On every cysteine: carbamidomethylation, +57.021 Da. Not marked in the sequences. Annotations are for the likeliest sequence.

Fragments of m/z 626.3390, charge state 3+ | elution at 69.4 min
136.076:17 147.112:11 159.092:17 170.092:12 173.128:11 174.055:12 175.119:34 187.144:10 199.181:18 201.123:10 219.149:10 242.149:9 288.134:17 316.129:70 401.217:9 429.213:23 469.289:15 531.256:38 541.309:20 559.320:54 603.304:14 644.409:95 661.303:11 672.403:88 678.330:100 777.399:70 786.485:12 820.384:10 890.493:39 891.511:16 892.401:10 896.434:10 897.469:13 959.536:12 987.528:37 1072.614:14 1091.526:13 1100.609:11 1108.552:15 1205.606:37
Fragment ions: imm. W = 159.092; int. SI-28 = 173.128; y1 = 175.119; int. SI = 201.123; int. PW(+31.99)-28 = 288.134; int. PW(+31.99) = 316.129; int. IPW(+31.99) = 429.213; b5-18 = 541.309; b5 = 559.320; y9^2 = 603.304; a6 = 644.409; y5-17 = 661.303; b6 = 672.403; y5 = 678.330; y6 = 777.399; a8 = 959.536; b8 = 987.528; a9 = 1072.614; y8-17 = 1091.526; b9 = 1100.609; y8 = 1108.552; y9 = 1205.606
Proposed peptide: RTITSIPW(+31.99)IVFNNQR (confidence 0.90)
Chemical formula: C84H133N25O24
Precursor mass error: -0.2 ppm
Intensity explained: 74%
Protein match: Uncharacterized protein (DPMN_037633, A0A9D4MFQ2)
Protein's organism: Dreissena polymorpha
Residues the ladder does not order: R1-S5, F11-Q14

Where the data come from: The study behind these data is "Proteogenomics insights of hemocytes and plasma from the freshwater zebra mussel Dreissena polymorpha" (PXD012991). The material is from Dreissena polymorpha. Enzyme used for proteolysis: trypsin. The instrument used was Q Exactive.